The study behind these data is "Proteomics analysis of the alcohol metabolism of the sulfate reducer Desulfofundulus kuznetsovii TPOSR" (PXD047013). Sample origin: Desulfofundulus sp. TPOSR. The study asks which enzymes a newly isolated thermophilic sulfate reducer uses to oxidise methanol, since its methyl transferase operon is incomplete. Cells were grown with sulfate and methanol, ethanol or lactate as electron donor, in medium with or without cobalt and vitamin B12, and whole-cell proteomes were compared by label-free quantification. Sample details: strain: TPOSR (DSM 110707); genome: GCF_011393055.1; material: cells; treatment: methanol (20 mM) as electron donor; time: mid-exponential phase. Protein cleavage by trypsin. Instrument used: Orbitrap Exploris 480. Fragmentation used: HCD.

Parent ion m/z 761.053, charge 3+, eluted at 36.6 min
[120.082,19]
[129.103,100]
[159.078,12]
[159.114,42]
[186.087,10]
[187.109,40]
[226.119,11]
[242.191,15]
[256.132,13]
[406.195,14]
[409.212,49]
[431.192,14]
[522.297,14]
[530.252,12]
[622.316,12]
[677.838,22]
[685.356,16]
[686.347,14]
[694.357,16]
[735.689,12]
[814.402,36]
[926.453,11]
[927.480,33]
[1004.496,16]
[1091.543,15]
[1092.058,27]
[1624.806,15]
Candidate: VSSAGQKPDLENQLEYLKDF [probable, 90%]
Elemental formula: C101H157N25O35
Calculated mass: 2280.1274 Da
Share of listed intensity explained: 57%
Measured neutral mass: 2280.137 Da
Peptide ends: one end was not made by the enzyme
Order not fixed by the main ion series: A4-Q6, K7-Q13, K18-F20
Fragment matches: imm F 120.082 | internal SA 159.078 | a2 159.114 | internal GQ 186.087 | b2 187.109 | b3-H2O 256.132 | y3 409.212 | y4 522.297 | b6 530.252 | b13++ 677.838 | y5 685.356 | y6 814.402 | y7 927.480 | y17++ 1004.496 | y19++ 1091.543